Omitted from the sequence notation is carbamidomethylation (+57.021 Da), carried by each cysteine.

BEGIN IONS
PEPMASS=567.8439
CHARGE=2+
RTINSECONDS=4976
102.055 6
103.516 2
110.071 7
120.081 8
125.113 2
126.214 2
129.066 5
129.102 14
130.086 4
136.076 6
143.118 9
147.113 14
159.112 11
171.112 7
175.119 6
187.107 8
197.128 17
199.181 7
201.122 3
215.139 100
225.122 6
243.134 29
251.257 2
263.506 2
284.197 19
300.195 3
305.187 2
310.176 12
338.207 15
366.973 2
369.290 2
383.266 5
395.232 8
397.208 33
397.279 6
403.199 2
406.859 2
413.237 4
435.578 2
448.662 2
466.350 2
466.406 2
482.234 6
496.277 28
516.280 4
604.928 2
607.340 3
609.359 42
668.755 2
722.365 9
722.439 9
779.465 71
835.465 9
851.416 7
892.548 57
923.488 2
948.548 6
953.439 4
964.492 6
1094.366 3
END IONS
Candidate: EILGIIVSYK - 0.90 / ELLGILVSYK - 0.10
Formula: C54H91N11O15; Calculated monoisotopic mass: 1133.6696 Da; Mass error: +3.2 ppm; Observed mass: 1133.673 Da; Order taken from the database: E1-I2
Fragment matches, taking the likeliest candidate:
- 102.055: a1
- 129.102: y1-H2O
- 130.086: y1-NH3
- 136.076: immonium Y
- 143.118: internal-LG-CO
- 147.113: y1
- 159.112: internal-VS-CO
- 171.112: internal-LG
- 187.107: internal-VS
- 215.139: a2
- 225.122: b2-H2O
- 243.134: b2
- 284.197: internal-ILG
- 305.187: y5^2+
- 310.176: y2
- 338.207: b3-H2O
- 383.266: internal-GIIV
- 395.232: b4-H2O
- 397.208: y3
- 397.279: internal-ILGI
- 413.237: b4
- 496.277: y4
- 609.359: y5
- 722.439: y6
- 779.465: y7
- 892.548: y8

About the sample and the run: In terms of species, the sample is from Homo sapiens. enzyme=trypsin. Ion dissociation was performed by HCD.